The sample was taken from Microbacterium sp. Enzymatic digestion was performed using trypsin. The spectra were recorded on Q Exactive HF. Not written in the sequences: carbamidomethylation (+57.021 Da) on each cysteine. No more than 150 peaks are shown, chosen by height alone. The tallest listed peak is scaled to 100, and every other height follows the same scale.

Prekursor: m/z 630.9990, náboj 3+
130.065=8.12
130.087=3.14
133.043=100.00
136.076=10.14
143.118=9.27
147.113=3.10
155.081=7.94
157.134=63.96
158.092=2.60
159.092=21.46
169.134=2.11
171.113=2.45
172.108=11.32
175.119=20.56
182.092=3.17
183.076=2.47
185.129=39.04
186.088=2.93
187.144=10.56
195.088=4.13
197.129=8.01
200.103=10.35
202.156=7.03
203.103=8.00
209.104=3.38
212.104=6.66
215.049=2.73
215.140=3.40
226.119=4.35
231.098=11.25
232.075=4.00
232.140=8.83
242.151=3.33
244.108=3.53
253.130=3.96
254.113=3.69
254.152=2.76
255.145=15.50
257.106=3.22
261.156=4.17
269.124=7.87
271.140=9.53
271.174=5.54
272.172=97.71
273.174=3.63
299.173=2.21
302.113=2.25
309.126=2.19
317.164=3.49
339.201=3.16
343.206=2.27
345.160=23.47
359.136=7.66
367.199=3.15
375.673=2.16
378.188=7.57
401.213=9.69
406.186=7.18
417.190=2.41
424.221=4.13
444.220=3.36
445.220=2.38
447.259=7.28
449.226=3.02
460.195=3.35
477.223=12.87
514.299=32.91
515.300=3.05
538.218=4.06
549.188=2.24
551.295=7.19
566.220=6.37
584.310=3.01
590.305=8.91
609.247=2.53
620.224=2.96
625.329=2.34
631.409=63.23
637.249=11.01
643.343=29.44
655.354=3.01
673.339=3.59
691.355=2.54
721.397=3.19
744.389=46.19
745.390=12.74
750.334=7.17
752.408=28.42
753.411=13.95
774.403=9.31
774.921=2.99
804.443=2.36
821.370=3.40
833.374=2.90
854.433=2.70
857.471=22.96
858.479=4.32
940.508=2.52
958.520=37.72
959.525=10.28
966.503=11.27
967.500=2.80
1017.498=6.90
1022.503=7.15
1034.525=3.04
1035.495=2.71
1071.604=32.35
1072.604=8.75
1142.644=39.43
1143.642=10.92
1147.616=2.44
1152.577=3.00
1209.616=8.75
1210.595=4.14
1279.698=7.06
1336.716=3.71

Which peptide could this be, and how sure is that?
- QAAIGAGIGWDVPAHSVNK (prob. 99%)

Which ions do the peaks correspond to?
752.41 (y7), 159.09 (Imm-W), 753.41 (y7 13C), 172.11 (a2), 966.50 (y9), 200.10 (b2), 271.14 (b3), 447.26 (y4), 551.30 (b7-H2O), 1022.50 (b11-H2O), 261.16 (y2), 424.22 (b5-NH3), 253.13 (b3-H2O), 254.11 (b3-NH3), 721.40 (b9-H2O), 182.09 (b2-H2O), 367.20 (b4-NH3), 130.09 (y1-NH3), 147.11 (y1), 584.31 (y5), 655.35 (y6), 1152.58 (y10), 967.50 (y9 13C), 183.08 (b2-NH3), 625.33 (precursor-NH3^3)
Probably co-isolated: LACPNGHALTLTEIEPR, 3+, precursor 631.33. Ions: 175.12 (y1), 185.13 (b2), 272.17 (y2), 345.16 (b3), 401.21 (y3), 514.30 (y4), 643.34 (y5), 744.39 (y6), 750.33 (b7), 821.37 (b8), 857.47 (y7), 958.52 (y8), 1071.60 (y9), 1142.64 (y10), 1279.70 (y11)